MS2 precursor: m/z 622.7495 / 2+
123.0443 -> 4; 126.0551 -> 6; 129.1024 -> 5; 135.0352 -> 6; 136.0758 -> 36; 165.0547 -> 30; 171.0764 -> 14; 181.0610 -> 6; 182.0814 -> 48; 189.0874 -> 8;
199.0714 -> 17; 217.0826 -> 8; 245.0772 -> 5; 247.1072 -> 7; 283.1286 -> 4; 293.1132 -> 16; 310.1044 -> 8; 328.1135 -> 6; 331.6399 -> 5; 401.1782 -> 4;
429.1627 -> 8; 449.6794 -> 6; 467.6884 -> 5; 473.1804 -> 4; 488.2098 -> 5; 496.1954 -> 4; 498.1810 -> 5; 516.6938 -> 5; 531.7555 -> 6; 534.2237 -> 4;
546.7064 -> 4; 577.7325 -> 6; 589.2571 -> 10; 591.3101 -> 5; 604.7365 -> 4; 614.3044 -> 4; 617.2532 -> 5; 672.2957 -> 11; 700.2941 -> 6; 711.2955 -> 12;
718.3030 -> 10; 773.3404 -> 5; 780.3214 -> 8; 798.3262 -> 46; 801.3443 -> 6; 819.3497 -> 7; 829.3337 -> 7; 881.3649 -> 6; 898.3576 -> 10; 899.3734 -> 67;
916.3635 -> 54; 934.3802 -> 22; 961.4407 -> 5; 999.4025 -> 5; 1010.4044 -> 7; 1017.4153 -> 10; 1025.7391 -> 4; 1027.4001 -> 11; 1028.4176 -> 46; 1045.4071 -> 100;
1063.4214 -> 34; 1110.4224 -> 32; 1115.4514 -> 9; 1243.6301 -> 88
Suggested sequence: ESETSREDEY (99%)
Modified residues: none | Observed mass: 1243.484 Da | Order not fixed by the main ion series: R6-E7
Peaks accounted for: 136.08 = immonium Y, 182.08 = y1+, 189.09 = a2+, 199.07 = b2-H2O+, 217.08 = b2+, 245.08 = internal-ED, 293.11 = y2-H2O+, 328.11 = b3-H2O+, 401.18 = b7-H2O++, 429.16 = b4-H2O+, 467.69 = b8++, 488.21 = internal-SRED, 672.30 = b6-H2O+, 711.30 = y5+, 780.32 = y6-H2O+, 798.33 = y6+, 801.34 = b7-H2O+, 819.35 = b7+, 881.36 = y7-H2O+, 899.37 = y7+, 916.36 = b8-H2O+, 934.38 = b8+, 1010.40 = y8-H2O+, 1028.42 = y8+, 1045.41 = b9-H2O+, 1063.42 = b9+, 1115.45 = y9+

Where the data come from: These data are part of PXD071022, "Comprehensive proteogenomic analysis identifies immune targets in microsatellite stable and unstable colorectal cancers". Organism: Homo sapiens. The sample: material: primary tumor tissue (colon); clinical group: colorectal adenocarcinoma; extract: HLA class I peptides (W6/32 immunoprecipitation). The samples were not digested with a protease. What were the spectra measured on? Orbitrap Ascend.